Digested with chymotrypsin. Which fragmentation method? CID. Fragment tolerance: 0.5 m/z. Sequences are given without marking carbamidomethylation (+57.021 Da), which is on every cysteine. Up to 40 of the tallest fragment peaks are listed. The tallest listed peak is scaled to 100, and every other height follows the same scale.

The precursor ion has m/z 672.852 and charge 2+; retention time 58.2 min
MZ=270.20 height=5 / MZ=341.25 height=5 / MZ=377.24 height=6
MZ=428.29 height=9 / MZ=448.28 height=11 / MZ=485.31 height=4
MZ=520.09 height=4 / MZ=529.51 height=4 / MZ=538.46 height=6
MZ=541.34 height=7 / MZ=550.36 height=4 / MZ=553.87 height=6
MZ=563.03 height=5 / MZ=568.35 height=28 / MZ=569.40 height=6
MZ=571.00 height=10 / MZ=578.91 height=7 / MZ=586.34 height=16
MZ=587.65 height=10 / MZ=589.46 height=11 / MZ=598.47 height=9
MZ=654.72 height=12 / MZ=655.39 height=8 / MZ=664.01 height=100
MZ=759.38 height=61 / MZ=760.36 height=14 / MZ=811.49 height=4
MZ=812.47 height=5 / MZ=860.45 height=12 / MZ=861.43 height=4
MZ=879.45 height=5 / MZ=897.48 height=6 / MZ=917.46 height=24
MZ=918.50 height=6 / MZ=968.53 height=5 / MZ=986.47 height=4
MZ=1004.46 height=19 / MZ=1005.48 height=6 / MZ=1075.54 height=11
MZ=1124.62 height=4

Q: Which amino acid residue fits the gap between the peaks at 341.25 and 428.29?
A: The spacing of 87.04 matches serine (S), whose residue mass is 87.03.

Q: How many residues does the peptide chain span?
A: Peptide length = 14 residues.

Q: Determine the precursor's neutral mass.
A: Subtract 1.00728 from the m/z and multiply the result by 2: 1343.689 Da.

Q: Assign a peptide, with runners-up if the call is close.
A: GLVASGTPDVARAM, 99%

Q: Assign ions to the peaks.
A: 270.20 (b3), 341.25 (b4), 377.24 (y3), 428.29 (b5), 448.28 (y4), 485.31 (b6), 538.46 (y11^2+), 568.35 (b7-18), 569.40 (b7-18 isotope), 578.91 (y12-18^2+), 586.34 (b7), 589.46 (b13-18^2+), 598.47 (b13^2+), 655.39 (a8), 664.01 (parent-18^2+), 759.38 (y7), 760.36 (y7 isotope), 860.45 (y8), 861.43 (y8 isotope), 879.45 (b10-18), 897.48 (b10), 917.46 (y9), 918.50 (y9 isotope), 968.53 (b11), 986.47 (y10-18), 1004.46 (y10), 1005.48 (y10 isotope), 1075.54 (y11), 1124.62 (b12)

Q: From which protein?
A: Glutathione hydrolase 6 (GGT6, Q6P531), residues 417 to 430.

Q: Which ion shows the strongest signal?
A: Assignment for m/z 664.01: parent-18^2+, i.e. the whole peptide after loss of water.